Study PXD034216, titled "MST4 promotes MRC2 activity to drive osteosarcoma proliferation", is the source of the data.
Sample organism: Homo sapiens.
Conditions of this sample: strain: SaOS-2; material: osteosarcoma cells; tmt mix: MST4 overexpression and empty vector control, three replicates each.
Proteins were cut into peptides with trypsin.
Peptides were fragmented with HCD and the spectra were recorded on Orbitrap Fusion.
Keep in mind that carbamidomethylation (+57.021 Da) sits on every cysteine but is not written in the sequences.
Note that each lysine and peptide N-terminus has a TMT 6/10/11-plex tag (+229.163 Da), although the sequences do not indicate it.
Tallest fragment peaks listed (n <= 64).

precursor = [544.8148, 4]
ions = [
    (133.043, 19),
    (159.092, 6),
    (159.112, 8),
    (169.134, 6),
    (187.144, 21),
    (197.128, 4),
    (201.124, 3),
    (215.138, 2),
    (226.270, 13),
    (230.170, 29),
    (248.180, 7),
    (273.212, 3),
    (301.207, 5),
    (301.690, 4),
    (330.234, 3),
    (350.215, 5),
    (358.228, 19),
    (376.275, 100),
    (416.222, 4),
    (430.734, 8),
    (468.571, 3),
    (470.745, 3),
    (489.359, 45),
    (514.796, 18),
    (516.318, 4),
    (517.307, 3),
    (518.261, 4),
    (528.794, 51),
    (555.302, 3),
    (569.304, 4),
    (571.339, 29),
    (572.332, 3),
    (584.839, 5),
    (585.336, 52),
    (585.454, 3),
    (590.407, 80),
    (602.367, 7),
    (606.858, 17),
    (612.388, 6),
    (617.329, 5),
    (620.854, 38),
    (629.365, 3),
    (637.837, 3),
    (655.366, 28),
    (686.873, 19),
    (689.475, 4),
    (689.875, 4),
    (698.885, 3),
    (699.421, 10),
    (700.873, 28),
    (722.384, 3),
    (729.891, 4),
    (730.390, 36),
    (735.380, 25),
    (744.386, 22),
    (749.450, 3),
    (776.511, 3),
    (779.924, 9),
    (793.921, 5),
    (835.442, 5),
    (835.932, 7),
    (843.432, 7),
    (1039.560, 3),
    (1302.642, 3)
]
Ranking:
1. ACGVSRPVIACSVTIK 98%
Modifications: only the fixed ones | Monoisotopic mass: 2175.2274 Da | Share of listed intensity explained: 66% | Protein's organism: Homo sapiens | Observed mass: 2175.230 Da | Residues the ladder does not order: C2-G3, S5-R6, P7-V8
Explained peaks: imm. C(cam) (133.04), int(PV-CO) (169.13), int(TI-CO) (187.14), int(PV) (197.13), int(VT) (201.12), int(TI) (215.14), intact tag (230.17), a(1) (273.21), b(1) (301.21), y(1) (376.28), b(6) 2+ (430.73), b(7)-NH3 2+ (470.75), y(2) (489.36), b(3) (518.26), b(8) 2+ (528.79), b(9) 2+ (585.34), y(3) (590.41), b(4) (617.33), b(10) 2+ (620.85), y(4) (689.48), b(11) 2+ (700.87), b(12)-H2O 2+ (735.38), b(12) 2+ (744.39), y(5) (776.51), b(13) 2+ (793.92), b(14)-H2O 2+ (835.44), b(14)-NH3 2+ (835.93), b(6)-NH3 (843.43), b(8)-NH3 (1039.56)